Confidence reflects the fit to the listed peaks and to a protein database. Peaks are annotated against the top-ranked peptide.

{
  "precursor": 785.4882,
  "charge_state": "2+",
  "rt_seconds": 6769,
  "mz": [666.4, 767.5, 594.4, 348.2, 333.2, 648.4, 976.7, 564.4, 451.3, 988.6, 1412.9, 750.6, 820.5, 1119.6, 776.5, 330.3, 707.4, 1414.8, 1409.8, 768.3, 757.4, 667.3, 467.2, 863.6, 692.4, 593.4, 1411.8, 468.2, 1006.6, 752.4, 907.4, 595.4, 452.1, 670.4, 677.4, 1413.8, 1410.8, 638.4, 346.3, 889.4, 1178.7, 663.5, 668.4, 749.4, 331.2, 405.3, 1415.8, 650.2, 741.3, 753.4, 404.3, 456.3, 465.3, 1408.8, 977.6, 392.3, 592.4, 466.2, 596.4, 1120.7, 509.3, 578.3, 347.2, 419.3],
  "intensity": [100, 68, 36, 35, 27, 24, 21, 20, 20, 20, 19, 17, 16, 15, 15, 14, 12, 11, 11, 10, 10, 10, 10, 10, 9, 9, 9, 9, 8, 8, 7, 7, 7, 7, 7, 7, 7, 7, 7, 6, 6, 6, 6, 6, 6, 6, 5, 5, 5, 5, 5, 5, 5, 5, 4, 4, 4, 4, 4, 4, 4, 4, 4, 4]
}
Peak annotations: 564.4 y2 +LK(tmtpro) | 663.5 y3 +V | 750.6 y4 +S | 863.6 y5 +L | 976.7 y6 +I | 1178.7 y8 +SD | 392.3 b1 +(tmtpro)-S | 594.4 b3 +SD | 707.4 b4 +I | 820.5 b5 +L | 907.4 b6 +S | 1006.6 b7 +V | 1119.6 b8 +L | 889.4 b6-H2O | 988.6 b7-H2O | 451.3 y1 or a2 | 776.5 parent-H2O^2 | 595.4 b3 iso1 | 977.6 y6 iso1 | 1120.7 b8 iso1
Potential peptides:
1. (tmtpro)-SSDILSVLK(tmtpro) - high
Elemental formula: C58[13C]14H126N12[15N]4O21; Calculated mass: 1568.9635 Da; Precursor mass error: -1.0 ppm; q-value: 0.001; Source protein: Ras GTPase-activating-like protein IQGAP2 (IQGAP2, Q13576); Species: Homo sapiens; Stretches of unproven order: S2-D3

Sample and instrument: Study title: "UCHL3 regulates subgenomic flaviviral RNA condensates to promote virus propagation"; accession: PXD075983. Sample source (organism): Homo sapiens. Conditions of this sample: strain: HEK293; material: streptavidin pulldown of cell lysate; extract: biotinylated proteins (BASU proximity labelling, streptavidin enrichment); mixed conditions: ZIKV sfRNA-BoxB or control RNA motif, Zika virus or mock infection. Enzyme used for proteolysis: trypsin. Measured on Q Exactive HF (CID). Fragment m/z values are accurate only to about 0.5.